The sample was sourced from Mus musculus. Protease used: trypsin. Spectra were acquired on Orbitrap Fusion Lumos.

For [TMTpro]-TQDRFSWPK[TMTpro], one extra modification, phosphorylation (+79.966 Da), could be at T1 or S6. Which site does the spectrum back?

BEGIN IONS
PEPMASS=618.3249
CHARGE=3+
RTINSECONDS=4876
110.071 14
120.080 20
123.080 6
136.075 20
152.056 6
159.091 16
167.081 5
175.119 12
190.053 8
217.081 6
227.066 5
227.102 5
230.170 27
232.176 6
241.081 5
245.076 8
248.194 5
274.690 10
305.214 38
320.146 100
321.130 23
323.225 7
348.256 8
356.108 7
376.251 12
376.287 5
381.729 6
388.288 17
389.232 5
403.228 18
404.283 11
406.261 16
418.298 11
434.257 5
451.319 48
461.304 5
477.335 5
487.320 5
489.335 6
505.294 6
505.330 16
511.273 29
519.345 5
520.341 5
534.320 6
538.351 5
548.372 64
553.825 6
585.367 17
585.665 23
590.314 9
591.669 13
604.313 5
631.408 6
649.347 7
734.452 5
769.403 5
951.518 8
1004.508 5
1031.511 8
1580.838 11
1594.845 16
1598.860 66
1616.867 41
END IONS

The peptide is [TMTpro]-TQDRFS[Phospho]WPK[TMTpro], with the modification on S6. When tested against b4(2+) at 403.228, b1 at 406.261 and b3 at 649.347, the placement at S6 holds and the placement at T1 does not.

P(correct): 99%
Interpreted peaks:
| m/z | ion |
|---|---|
| 451.319 | y1 |
| 548.372 | y2 |
| 274.690 | y2(2+) |
| 734.452 | y3 |
| 406.261 | b1 |
| 534.320 | b2 |
| 649.347 | b3 |
| 403.228 | b4(2+) |
| 553.825 | y6-98(2+) |
| 511.273 | b6-98(2+) |
| 604.313 | b7-98(2+) |
| 585.665 | p-98(3+) |
| 120.080 | imm. F |
| 159.091 | imm. W |
| 305.214 | whole tag |